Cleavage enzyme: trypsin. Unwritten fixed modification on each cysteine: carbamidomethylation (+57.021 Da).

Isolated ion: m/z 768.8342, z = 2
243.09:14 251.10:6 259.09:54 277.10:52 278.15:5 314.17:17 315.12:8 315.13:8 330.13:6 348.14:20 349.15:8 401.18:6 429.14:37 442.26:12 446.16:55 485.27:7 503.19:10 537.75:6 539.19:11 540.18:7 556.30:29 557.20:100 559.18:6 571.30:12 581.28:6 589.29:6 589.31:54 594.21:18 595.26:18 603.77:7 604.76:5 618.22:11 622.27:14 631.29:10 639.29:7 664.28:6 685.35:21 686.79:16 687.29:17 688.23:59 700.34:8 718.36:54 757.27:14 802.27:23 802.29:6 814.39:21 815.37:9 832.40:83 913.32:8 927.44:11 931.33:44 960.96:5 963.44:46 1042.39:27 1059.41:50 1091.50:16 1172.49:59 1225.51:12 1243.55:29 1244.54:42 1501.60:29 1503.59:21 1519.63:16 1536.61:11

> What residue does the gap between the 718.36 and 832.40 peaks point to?
With a residue mass of 114.04, asparagine (N) matches the gap of 114.04.

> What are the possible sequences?
QMADQMNEKLAEE
Probability correct: 99%
Next best: none in contention

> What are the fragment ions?
b5-NH3 (557.20); y7 (832.40); b6-NH3 (688.23); b10-NH3 (1172.49); b4 (446.16); y5 (589.31); y2-H2O (259.09); y6 (718.36); y2 (277.10); b9-NH3 (1059.41); y8 (963.44); b8-NH3 (931.33); b4-NH3 (429.14); b11-NH3 (1243.55); y7-H2O (814.39); y3 (348.14); y10-NH3++ (595.26); b12-NH3++ isotope (687.29); b12-NH3++ (686.79); y9 (1091.50); b11-NH3++ (622.27); y5-H2O (571.30); int. QMNE (503.19); y7-NH3 (815.37); y6-H2O (700.34); y10++ (603.77); y11++ (639.29); y3-H2O (330.13); b7-NH3 (802.29); y9-NH3++ (537.75)

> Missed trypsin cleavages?
n = 1; after K9.

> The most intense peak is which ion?
m/z: 557.20 | Ion: b5-NH3 | Description: the first 5 residues (QMADQ), charge 1+ after loss of ammonia